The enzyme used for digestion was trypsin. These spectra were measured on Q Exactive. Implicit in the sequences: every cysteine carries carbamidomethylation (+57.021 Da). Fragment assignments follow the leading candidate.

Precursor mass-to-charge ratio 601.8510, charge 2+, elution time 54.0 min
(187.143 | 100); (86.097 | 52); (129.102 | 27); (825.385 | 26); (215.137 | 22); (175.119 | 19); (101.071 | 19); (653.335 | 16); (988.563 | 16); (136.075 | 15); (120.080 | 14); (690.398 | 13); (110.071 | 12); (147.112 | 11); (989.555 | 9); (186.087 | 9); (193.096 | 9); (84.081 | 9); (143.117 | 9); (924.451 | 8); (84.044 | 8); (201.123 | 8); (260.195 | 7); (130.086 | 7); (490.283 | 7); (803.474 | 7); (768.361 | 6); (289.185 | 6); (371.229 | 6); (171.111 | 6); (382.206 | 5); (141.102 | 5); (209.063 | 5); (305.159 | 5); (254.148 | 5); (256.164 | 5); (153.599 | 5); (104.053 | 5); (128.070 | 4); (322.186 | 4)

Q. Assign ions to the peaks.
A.
m/z 147.11: y1+ +K
m/z 260.20: y2+ +L
m/z 490.28: y4+ +TE
m/z 690.40: y6+ +TV
m/z 803.47: y7+ +L
m/z 988.56: y9+ +GQ
m/z 215.14: b2+ +TL
m/z 129.10: y1-H2O+
m/z 130.09: y1-NH3+
m/z 371.23: y3-H2O+
m/z 254.15: b3-H2O+
m/z 382.21: b4-H2O+
m/z 187.14: a2+
m/z 143.12: internal LG-CO
m/z 171.11: internal LG
m/z 186.09: internal GQ
m/z 201.12: internal TV
m/z 84.04: immonium E-H2O
m/z 84.08: immonium K-NH3
m/z 86.10: immonium L/I
m/z 101.07: immonium Q

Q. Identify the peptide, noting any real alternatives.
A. TLGQLTVTELK (0.99)

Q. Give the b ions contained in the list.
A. b2.